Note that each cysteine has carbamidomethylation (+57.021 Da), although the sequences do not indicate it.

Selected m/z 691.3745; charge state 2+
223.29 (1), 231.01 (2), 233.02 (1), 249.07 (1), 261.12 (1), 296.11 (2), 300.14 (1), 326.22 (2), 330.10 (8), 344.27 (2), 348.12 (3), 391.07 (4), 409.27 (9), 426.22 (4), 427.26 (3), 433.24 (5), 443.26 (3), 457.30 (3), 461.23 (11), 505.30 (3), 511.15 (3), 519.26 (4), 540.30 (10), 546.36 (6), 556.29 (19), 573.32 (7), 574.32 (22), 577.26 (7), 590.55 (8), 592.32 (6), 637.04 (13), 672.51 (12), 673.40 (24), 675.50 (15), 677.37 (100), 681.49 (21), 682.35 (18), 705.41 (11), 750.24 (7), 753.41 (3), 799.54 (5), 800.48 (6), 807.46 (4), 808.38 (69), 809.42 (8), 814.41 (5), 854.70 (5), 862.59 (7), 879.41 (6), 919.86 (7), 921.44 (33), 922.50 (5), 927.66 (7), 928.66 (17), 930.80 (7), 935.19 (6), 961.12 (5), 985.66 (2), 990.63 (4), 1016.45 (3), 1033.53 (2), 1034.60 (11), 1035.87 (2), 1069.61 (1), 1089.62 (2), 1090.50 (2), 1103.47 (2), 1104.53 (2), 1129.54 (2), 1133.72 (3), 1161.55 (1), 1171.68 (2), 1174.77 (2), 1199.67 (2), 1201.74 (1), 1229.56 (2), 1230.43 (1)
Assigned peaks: 409.27: y3+ | 677.37: y6+ | 808.38: y7+ | 921.44: y8+ | 1034.60: y9+ | 1133.72: y10+ | 348.12: b3+ | 461.23: b4+ | 574.32: b5+ | 705.41: b6+ | 231.01: b2-H2O+ | 330.10: b3-H2O+ | 443.26: b4-H2O+ | 556.29: b5-H2O+ | 433.24: a4+ | 546.36: a5+ | 809.42: y7+ isotope | 922.50: y8+ isotope
Sequence: FTVLLMPNGPMR[Label:13C(6)]
Match confidence: 99%
PTMs: a heavy SILAC label on R12
Calculated monoisotopic mass: 1380.7353 Da
Error: -0.6 ppm
Share of listed intensity explained: 52%
Bond coverage: 6 of 11
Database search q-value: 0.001
Measured neutral mass: 1380.734 Da

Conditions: The biological source of the sample is Homo sapiens. Affinity purification of GFP-tagged H/ACA RNP proteins (NAF1, NHP2, GAR1) from inducible HEK293 cells with SILAC labelling against control cells without the tagged protein. The aim is to map the interactome and the assembly intermediates of box H/ACA RNPs. Recorded for this sample: strain: Flp-In T-REx 293; material: cells; time: 3 h induction. Digestion protease: trypsin. Analysis was carried out on LTQ Orbitrap Elite. Fragment masses are of low resolution, good to about 0.5 m/z.